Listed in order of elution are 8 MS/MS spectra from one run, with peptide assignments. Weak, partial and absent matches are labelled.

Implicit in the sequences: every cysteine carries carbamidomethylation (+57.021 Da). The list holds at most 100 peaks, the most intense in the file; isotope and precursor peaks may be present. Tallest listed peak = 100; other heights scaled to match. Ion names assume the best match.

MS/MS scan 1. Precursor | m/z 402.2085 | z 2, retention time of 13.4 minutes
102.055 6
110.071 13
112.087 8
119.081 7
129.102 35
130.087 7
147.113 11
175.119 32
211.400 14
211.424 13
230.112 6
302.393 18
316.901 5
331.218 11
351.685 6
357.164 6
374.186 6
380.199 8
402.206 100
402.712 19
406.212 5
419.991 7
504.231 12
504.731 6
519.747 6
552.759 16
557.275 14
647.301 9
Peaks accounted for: none
Top candidate: not identified
Precursor neutral mass: 802.402 Da

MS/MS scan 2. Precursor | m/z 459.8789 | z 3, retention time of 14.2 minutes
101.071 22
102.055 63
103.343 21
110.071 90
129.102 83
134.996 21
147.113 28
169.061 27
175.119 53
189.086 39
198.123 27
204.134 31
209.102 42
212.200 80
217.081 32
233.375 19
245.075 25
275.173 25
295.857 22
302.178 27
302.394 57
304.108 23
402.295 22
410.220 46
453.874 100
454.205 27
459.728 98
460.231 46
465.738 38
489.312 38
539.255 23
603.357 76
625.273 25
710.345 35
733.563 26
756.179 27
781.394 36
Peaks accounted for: y1 = 175.12 | y3 = 402.30 | y4 = 489.31 | y5 = 603.36 | y5^2 = 302.18 | y7^2 = 410.22 | y9^2 = 539.26 | y11^2 = 625.27 | y8-18^2 = 465.74 | b2-17 = 169.06 | a1 = 101.07 | prec-18^3 = 453.87 | E immonium = 102.06 | prec-18^3 isotope = 454.21
Top candidate: QGDEESENSVKR - very likely, 95%
Elemental formula: C53H88N18O25
Explained intensity: 39%
Precursor neutral mass: 1376.615 Da

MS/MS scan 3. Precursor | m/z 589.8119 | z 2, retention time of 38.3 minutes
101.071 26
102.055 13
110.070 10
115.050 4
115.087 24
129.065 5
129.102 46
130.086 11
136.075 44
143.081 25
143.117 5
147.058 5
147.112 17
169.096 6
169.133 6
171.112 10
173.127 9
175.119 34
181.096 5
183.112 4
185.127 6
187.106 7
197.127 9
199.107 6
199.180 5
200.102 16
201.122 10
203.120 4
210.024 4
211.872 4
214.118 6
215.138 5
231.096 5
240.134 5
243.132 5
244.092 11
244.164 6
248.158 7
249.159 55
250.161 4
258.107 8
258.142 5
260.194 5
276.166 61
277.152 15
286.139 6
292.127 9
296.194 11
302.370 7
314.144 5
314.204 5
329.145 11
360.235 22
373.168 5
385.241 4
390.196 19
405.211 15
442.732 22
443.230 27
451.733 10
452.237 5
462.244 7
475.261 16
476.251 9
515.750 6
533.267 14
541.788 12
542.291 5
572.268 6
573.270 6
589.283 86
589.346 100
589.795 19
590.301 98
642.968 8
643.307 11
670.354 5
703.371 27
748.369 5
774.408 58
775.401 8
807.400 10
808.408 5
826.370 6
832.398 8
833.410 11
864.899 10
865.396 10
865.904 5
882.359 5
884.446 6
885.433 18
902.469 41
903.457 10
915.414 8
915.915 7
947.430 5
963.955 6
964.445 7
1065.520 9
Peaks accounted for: y1 = 175.12 | y3 = 360.24 | y4 = 475.26 | y6 = 703.37 | y7 = 774.41 | y8 = 902.47 | y8^2 = 451.73 | y9 = 1065.52 | y9^2 = 533.27 | b2 = 277.15 | b3 = 405.21 | b4 = 476.25 | y5-18 = 572.27 | y5-17 = 573.27 | y8-18 = 884.45 | y8-17 = 885.43 | y8-18^2 = 442.73 | y8-17^2 = 443.23 | a2 = 249.16 | Q immonium = 101.07 | Y immonium = 136.08 | a2 isotope = 250.16 | y8^2 isotope = 452.24 | y7 isotope = 775.40 | y8 isotope = 903.46
Top candidate: LYQALDDGKR - very likely, 95%
Elemental formula: C51H83N15O17
Explained intensity: 35%
Source protein: Nesprin-1 (Syne1, Q6ZWR6)
Residues: 6749-6758
Precursor neutral mass: 1177.609 Da

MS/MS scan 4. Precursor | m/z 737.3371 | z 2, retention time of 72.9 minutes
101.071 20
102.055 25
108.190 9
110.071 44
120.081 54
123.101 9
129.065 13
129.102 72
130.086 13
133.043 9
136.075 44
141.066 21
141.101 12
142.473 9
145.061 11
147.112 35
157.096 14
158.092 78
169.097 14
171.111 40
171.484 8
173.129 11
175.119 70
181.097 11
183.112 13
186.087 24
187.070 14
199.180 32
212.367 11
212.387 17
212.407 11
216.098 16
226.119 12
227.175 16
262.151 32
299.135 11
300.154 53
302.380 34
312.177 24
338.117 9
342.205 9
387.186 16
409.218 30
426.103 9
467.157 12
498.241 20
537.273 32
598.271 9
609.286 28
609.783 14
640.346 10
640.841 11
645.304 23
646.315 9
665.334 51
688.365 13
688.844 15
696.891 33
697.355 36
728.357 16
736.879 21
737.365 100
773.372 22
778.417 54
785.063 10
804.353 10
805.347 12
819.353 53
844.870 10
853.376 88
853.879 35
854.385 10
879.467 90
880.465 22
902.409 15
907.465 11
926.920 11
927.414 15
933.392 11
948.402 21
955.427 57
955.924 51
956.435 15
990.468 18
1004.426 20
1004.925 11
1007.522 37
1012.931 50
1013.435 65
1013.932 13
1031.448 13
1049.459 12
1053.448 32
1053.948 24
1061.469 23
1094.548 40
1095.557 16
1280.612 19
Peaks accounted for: none
Top candidate: unassigned
Precursor neutral mass: 1472.660 Da

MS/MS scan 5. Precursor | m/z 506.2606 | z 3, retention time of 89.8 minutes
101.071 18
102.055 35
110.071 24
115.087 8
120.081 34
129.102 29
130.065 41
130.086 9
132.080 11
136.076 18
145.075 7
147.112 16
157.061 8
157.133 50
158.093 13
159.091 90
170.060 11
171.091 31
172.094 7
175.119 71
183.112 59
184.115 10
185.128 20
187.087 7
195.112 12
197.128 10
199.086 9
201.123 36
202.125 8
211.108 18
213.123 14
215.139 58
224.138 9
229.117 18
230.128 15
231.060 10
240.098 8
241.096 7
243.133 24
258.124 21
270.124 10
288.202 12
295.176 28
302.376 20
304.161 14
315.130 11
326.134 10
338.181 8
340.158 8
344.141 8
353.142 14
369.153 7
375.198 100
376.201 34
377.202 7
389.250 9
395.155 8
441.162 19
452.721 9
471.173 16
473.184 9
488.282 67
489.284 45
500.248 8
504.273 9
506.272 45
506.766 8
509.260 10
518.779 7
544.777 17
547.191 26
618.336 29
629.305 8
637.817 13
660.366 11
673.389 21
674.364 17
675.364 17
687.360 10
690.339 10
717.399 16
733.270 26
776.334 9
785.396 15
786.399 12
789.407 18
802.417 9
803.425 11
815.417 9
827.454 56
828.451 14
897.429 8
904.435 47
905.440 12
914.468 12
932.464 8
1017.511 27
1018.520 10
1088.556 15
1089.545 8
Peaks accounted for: y1 = 147.11 | y5 = 660.37 | y6 = 789.41 | y7 = 904.44 | y7^2 = 452.72 | y8 = 1017.51 | y8^2 = 509.26 | y9 = 1088.56 | y9^2 = 544.78 | y10^2 = 637.82 | b2 = 243.13 | b4 = 500.25 | y1-18 = 129.10 | y1-17 = 130.09 | y10-17^2 = 629.31 | a2 = 215.14 | int(IDED) = 473.18 | E immonium = 102.06 | W immonium = 159.09 | y7 isotope = 905.44 | y8 isotope = 1018.52 | y9 isotope = 1089.55
Top candidate: LEWAIDEDELRK - very likely, 95%
Elemental formula: C67H105N17O23
Explained intensity: 24%
Precursor neutral mass: 1515.760 Da

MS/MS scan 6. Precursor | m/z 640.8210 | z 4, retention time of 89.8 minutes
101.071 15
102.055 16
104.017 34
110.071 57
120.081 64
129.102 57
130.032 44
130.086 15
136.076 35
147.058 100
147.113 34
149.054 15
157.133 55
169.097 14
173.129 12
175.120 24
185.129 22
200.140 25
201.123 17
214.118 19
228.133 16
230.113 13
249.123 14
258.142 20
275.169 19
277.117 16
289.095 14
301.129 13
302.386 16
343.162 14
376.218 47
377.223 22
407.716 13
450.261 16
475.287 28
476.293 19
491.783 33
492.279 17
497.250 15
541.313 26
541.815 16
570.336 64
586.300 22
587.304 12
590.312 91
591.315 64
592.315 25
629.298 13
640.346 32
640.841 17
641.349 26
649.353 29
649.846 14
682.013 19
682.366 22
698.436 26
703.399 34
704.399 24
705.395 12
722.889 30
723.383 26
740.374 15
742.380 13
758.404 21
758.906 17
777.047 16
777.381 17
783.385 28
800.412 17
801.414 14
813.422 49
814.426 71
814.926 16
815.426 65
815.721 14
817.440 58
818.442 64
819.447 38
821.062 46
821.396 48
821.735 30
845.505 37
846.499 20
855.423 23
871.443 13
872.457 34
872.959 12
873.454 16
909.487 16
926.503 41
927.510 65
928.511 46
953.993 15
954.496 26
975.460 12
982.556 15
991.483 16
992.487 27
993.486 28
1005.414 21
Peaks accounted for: y1 = 175.12 | y5 = 570.34 | y6 = 698.44 | y7 = 845.51 | y8 = 982.56 | y8^2 = 491.78 | y9^2 = 541.31 | y11^2 = 649.35 | y12^2 = 722.89 | y13^2 = 758.40 | y15^2 = 872.46 | y16^2 = 953.99 | y17^3 = 682.01 | y21^3 = 821.06 | b2 = 214.12 | b3 = 343.16 | y10-17^2 = 590.31 | Q immonium = 101.07 | E immonium = 102.06 | H immonium = 110.07 | F immonium = 120.08 | Y immonium = 136.08 | y8^2 isotope = 492.28 | y9^2 isotope = 541.82 | y11^2 isotope = 649.85 | y12^2 isotope = 723.38 | y13^2 isotope = 758.91 | y21^3 isotope = 821.40 | y21^3 2nd isotope = 821.74 | y7 isotope = 846.50 | y15^2 isotope = 872.96 | y15^2 2nd isotope = 873.45 | y16^2 isotope = 954.50
Top candidate: VNESSHYDLAFTDVHFKPGQIR - near certain, 99%
Elemental formula: C115H170N32O35
Explained intensity: 34%
Precursor neutral mass: 2559.255 Da

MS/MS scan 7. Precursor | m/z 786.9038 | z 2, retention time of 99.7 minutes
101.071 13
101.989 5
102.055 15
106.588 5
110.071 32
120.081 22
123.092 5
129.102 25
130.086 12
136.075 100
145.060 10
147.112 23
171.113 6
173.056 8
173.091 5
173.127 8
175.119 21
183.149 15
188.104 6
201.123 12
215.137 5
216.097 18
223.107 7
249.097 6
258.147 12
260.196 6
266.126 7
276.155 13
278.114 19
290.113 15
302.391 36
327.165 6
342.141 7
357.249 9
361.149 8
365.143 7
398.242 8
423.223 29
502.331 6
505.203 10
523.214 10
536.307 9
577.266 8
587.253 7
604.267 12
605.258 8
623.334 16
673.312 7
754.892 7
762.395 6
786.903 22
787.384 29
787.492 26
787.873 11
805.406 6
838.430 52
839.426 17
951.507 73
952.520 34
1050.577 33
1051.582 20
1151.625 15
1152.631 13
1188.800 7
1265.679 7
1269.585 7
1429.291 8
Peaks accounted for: y1 = 147.11 | y2 = 276.16 | y3 = 423.22 | y4 = 536.31 | y5 = 623.33 | y7 = 838.43 | y8 = 951.51 | y9 = 1050.58 | y10 = 1151.63 | y11 = 1265.68 | b2 = 145.06 | b5 = 523.21 | y1-18 = 129.10 | y1-17 = 130.09 | y2-18 = 258.15 | b3-18 = 290.11 | b5-18 = 505.20 | b6-18 = 604.27 | b6-17 = 605.26 | prec^2 = 786.90 | int(TV-28) = 173.13 | int(NT-28) = 188.10 | int(TV) = 201.12 | int(NT) = 216.10 | int(YN) = 278.11 | int(SYN) = 365.14 | Q immonium = 101.07 | E immonium = 102.06 | F immonium = 120.08 | Y immonium = 136.08 | y7 isotope = 839.43 | y8 isotope = 952.52 | y9 isotope = 1051.58 | y10 isotope = 1152.63
Top candidate: GSYNTVLSQSLFEK - very likely, 90%
Elemental formula: C70H109N17O24
Explained intensity: 67%
Source protein: Family with sequence similarity 171, member A1 (Fam171a1, A2ATK9)
Residues: 487-500
Precursor neutral mass: 1571.793 Da

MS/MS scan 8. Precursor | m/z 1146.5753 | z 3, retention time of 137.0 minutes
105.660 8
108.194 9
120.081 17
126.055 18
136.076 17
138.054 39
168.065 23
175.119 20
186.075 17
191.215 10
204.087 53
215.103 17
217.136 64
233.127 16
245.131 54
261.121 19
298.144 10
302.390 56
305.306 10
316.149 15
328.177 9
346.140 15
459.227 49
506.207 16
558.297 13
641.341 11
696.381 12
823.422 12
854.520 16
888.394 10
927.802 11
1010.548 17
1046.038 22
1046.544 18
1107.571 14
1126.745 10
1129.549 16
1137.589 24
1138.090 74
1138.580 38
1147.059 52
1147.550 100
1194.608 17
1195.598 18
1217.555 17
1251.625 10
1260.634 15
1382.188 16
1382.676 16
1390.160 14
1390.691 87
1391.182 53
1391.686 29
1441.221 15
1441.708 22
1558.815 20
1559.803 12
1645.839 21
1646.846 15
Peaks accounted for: y1 = 175.12 | y5 = 696.38 | y8 = 1010.55 | y13 = 1558.82 | y14 = 1645.84 | y14^2 = 823.42 | y20^2 = 1137.59 | y21^2 = 1194.61 | b2 = 245.13 | b4 = 459.23 | b5 = 558.30 | y22-17^2 = 1251.63 | b6-18 = 641.34 | a2 = 217.14 | int(DVT-18) = 298.14 | int(DVT) = 316.15 | int(PYMN) = 506.21 | F immonium = 120.08 | Y immonium = 136.08 | y13 isotope = 1559.80 | y14 isotope = 1646.85
Top candidate: MIVDVTPYMNPSPFTVSPNTHVSQVFNLFR - very likely, 90%
Elemental formula: C157H237N39O44S2
Explained intensity: 31%
Precursor neutral mass: 3436.704 Da

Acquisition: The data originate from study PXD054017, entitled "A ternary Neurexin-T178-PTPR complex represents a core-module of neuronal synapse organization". Organisms in this study: Mus musculus and Rattus norvegicus. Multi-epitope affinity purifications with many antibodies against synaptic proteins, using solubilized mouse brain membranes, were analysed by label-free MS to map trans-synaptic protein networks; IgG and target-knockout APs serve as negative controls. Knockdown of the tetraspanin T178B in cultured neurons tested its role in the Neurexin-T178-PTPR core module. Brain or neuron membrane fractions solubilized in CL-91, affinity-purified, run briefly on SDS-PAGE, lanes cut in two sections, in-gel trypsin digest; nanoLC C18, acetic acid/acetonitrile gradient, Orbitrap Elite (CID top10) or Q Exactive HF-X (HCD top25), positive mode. Conditions of this sample: material: brain membrane fraction; treatment: none (input membranes); method: Q Exactive HF-X, HCD top25. The protease here was trypsin. Acquired with HCD fragmentation.